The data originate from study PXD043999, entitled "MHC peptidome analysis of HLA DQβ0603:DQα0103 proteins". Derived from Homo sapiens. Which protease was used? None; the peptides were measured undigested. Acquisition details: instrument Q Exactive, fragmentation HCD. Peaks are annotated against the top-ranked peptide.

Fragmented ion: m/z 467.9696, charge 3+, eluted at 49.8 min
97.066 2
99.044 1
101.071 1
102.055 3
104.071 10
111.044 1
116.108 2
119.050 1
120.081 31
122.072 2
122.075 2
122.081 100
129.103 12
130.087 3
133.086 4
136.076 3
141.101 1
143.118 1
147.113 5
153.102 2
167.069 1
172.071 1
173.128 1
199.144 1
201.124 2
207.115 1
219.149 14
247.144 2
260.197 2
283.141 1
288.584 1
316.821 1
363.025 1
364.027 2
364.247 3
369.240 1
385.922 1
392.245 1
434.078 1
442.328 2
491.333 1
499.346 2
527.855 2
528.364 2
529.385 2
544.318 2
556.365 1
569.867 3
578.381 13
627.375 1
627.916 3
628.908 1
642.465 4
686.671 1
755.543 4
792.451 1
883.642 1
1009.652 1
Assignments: 120.081 -> imm(F), 219.149 -> a2, 578.381 -> y10++, 129.103 -> y1-H2O, 147.113 -> y1, 755.543 -> y6, 642.465 -> y5, 627.916 -> y11++, 130.087 -> y1-NH3, 569.867 -> y10-NH3++, 499.346 -> y8++, 247.144 -> b2, 527.855 -> y9++, 260.197 -> y2, 442.328 -> y7++, 529.385 -> y4, 385.922 -> y10+++, 883.642 -> y7
Hits:
  FVTGNKILRILK (0.99)
Error: +0.2 ppm
Share of listed intensity explained: 38%
Bond coverage: 10 of 11
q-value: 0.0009
Protein match: Small ribosomal subunit protein uS15 (RPS13, P62277)
Protein's organism: Homo sapiens
Measured neutral mass: 1400.887 Da
Order not fixed by the main ion series: R9-I10